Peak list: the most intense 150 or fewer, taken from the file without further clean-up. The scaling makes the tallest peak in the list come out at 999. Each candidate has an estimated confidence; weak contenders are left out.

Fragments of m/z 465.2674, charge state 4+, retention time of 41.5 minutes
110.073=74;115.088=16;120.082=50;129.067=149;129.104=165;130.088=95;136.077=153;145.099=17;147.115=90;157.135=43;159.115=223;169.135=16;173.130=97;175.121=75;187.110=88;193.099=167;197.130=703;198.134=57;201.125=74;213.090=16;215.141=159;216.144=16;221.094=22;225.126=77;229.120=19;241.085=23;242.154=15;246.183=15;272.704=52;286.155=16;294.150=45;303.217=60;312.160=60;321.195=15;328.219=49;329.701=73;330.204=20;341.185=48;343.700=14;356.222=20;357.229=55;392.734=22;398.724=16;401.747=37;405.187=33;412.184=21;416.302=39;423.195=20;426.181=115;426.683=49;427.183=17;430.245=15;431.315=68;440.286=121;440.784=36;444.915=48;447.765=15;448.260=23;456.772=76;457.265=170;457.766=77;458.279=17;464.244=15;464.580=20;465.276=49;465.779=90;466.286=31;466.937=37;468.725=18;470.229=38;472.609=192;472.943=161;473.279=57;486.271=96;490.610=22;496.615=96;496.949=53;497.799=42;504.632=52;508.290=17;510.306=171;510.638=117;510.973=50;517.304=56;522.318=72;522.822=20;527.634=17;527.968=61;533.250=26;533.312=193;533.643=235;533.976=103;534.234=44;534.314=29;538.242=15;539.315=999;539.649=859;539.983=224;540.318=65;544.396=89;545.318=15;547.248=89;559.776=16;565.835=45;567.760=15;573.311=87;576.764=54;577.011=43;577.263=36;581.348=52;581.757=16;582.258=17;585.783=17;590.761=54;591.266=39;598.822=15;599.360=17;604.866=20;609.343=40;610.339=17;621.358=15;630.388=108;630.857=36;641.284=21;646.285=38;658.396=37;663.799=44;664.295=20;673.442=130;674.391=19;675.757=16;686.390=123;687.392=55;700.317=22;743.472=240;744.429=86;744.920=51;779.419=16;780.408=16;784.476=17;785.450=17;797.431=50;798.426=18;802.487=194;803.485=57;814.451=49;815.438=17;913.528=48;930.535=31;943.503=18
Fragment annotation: {"147.115": "y(1)", "303.217": "y(2)", "431.315": "y(3)", "544.396": "y(4)", "272.704": "y(4)^2+", "673.442": "y(5)", "802.487": "y(6)", "401.747": "y(6)^2+", "930.535": "y(7)", "522.318": "y(8)^2+", "565.835": "y(9)^2+", "472.609": "y(11)^3+", "510.306": "y(12)^3+", "539.315": "y(13)^3+", "577.011": "y(14)^3+", "599.360": "b(5)", "815.438": "b(7)", "129.104": "y(1)-H2O", "130.088": "y(1)-NH3", "328.219": "y(5)-H2O^2+", "784.476": "y(6)-H2O", "785.450": "y(6)-NH3", "913.528": "y(7)-NH3", "456.772": "y(7)-H2O^2+", "457.265": "y(7)-NH3^2+", "621.358": "y(10)-H2O^2+", "225.126": "b(2)-H2O", "312.160": "b(3)-H2O", "581.348": "b(5)-H2O", "797.431": "b(7)-H2O", "215.141": "a(2)", "357.229": "internal SLR", "486.271": "internal SLRE", "216.144": "a(2) isotope", "457.766": "y(7)-NH3^2+ isotope", "472.943": "y(11)^3+ isotope", "473.279": "y(11)^3+ 2nd isotope", "510.638": "y(12)^3+ isotope", "510.973": "y(12)^3+ 2nd isotope", "522.822": "y(8)^2+ isotope", "539.649": "y(13)^3+ isotope", "539.983": "y(13)^3+ 2nd isotope", "540.318": "y(13)^3+ 3rd isotope", "803.485": "y(6) isotope"}
Rank 1: EISLRESLQEELKRK, probability 99%
Calculated mass: 1857.0320 Da; Precursor error: +4.6 ppm; Explained intensity: 47%; Taxon: Homo sapiens

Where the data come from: The sample under study is from Homo sapiens. Digestion protease: trypsin. Fragmented by HCD.